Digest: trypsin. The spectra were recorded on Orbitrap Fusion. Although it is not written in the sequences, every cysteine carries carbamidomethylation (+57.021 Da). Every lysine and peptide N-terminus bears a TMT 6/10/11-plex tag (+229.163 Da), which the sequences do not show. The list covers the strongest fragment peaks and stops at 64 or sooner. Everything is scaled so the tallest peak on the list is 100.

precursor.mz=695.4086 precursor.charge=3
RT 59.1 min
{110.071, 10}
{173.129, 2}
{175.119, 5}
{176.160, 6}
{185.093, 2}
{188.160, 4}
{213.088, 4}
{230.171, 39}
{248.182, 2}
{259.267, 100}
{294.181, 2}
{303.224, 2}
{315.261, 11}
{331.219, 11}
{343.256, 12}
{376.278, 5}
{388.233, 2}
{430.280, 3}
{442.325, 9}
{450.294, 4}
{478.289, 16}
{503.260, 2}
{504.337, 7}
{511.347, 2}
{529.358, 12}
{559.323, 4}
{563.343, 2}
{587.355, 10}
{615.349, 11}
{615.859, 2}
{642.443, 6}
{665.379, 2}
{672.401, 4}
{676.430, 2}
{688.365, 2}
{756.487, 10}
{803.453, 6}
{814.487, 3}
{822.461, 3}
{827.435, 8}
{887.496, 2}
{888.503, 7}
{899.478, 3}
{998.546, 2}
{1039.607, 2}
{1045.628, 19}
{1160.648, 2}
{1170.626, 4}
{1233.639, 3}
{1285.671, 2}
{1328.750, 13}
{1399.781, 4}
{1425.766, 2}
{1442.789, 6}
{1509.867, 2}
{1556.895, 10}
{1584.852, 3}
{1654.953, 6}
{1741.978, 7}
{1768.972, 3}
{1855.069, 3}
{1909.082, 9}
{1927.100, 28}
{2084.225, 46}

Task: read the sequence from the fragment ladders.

The precursor, m/z 695.4086 with charge state 3+, has neutral mass 2083.204 Da.

Series: y; read from: C-terminus; start: water plus a proton (19.018):
y1 175.119: +156.101 = R
y? 430.280: +255.161 = a gap that could be R + V
y? 559.323: +129.043 = E
y? 688.365: +129.042 = E
y? 1045.628: +357.263 = K(+229.16)
y? 1160.648: +115.020 = D
y? 1328.750: +168.102 = a gap that could be A + P
y? 1442.789: +114.039 = N
y? 1741.978: +299.189 = a gap that this step does not resolve
Going from the last y ion to the whole peptide (MH+): 342.23 = L/I with the terminal +229.16

From the N-terminus, the b series, with one proton (1.007) as its origin:
b1 343.256: +342.249 = L/I with the terminal +229.16
b2 442.325: +99.069 = V
b3 529.358: +87.033 = S
b4 642.443: +113.085 = L/I
b5 756.487: +114.044 = N
b? 1039.607: +283.120 = a gap that could be P + W
b? 1654.953: +615.346 = a gap that this step does not resolve

These steps get as far as LVSLN[gap 168.102]DKEE[gap 255.161]R, leaving the gaps open. Mass does not tell L from I, so L stands for either.

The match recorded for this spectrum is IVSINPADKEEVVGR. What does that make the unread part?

- PA: calculated 168.090, observed 168.102
- VVG: calculated 255.158, observed 255.161
Whole peptide: calculated 2083.204 Da, measured 2083.204.

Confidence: secure, 99%
Interpreted peaks: {"y1": 175.119, "tag ion": 230.171, "a1": 315.261, "b1": 343.256, "y4": 430.280, "b2": 442.325, "b3-H2O": 511.347, "b3": 529.358, "y5": 559.323, "b4": 642.443, "y6": 688.365, "b5": 756.487, "int. PADKEE": 899.478, "b8": 1039.607, "y7": 1045.628, "y8": 1160.648, "y10": 1328.750, "y11-NH3": 1425.766, "y11": 1442.789, "b11": 1654.953, "y14": 1741.978, "parent": 2084.225}